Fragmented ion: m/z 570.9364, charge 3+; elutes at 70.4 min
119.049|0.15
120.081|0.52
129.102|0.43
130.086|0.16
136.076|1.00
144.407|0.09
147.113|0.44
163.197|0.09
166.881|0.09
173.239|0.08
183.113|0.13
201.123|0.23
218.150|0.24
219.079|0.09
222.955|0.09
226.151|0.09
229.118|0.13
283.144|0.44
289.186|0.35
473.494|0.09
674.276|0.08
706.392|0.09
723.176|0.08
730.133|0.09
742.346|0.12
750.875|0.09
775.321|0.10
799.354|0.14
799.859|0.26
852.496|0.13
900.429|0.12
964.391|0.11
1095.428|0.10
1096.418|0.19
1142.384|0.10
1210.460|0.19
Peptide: IDMNMRDEGFNVAAK - 90%
Modified residues: none | Chemical formula: C71H115N21O24S2 | Calculated monoisotopic mass: 1709.7865 Da | Precursor mass error: +0.5 ppm | Explained intensity: 43% | Bond coverage: 6 of 14 | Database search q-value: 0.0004 | Protein's organism: Sparus aurata | Observed mass: 1709.787 Da | Stretches of unproven order: M3-E8, G9-V12
Peaks accounted for: 120.08 is immonium F | 147.11 is y(1) | 129.10 is y(1)-H2O | 289.19 is y(3) | 799.86 is y(14)++ 13C | 218.15 is y(2) | 201.12 is a(2) | 130.09 is y(1)-NH3 | 799.35 is y(14)++ | 229.12 is b(2) | 706.39 is y(7)

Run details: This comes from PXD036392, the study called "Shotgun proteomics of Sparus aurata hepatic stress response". Species: Sparus aurata. Recorded for this sample: material: liver; trial: overcrowding; time: 54 days. For digestion, trypsin was used. Note that the instrument was Q Exactive.